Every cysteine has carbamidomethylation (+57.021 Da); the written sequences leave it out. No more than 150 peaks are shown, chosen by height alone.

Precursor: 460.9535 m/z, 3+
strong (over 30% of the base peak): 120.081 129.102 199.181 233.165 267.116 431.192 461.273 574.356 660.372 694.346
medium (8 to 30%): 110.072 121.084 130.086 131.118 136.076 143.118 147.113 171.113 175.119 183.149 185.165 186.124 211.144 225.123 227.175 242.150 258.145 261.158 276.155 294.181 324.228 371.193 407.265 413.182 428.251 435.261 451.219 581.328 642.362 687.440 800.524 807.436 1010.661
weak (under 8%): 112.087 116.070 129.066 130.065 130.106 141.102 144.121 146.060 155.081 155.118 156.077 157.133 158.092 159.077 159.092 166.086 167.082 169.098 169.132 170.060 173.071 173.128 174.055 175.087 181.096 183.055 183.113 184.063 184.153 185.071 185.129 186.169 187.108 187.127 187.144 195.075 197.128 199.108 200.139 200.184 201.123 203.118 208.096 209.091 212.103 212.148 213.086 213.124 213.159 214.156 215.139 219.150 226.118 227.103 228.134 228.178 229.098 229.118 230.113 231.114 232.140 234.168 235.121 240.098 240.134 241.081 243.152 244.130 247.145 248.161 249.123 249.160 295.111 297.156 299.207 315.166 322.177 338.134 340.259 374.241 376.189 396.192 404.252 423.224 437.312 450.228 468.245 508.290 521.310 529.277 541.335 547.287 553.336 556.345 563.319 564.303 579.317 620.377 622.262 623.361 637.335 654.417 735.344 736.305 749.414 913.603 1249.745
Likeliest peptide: LQEPILLLGKEK (prob. 99%)
Molecular formula: C64H113N15O18
Calculated monoisotopic mass: 1379.8388 Da
Precursor error: -0.1 ppm
Matched intensity: 25%
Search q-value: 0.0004
Neutral mass: 1379.839 Da
Stretches of unproven order: L1-Q2, L8-G9
Fragment ions: 147.113 y1, 276.155 y2, 404.252 y3, 574.356 y5, 687.440 y6, 800.524 y7, 913.603 y8, 1010.661 y9, 242.150 b2, 371.193 b3, 468.245 b4, 581.328 b5, 129.102 y1-H2O, 130.086 y1-NH3, 258.145 y2-H2O, 556.345 y5-H2O, 1249.745 y11-H2O, 225.123 b2-NH3, 451.219 b4-NH3, 563.319 b5-H2O, 564.303 b5-NH3, 214.156 a2, 553.336 a5, 297.156 int GKE-H2O, 299.207 int LGK, 315.166 int GKE, 324.228 int PIL, 340.259 int ILL, 428.251 int LGKE, 437.312 int PILL, 130.106 y1-H2O+i, 243.152 b2+i

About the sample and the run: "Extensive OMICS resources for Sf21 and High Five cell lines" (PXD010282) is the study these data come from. The study covers Spodoptera frugiperda and Trichoplusia ni. Digested with trypsin. The peak lists were processed by MaxQuant, which moves fragments of known charge to their 1+ m/z.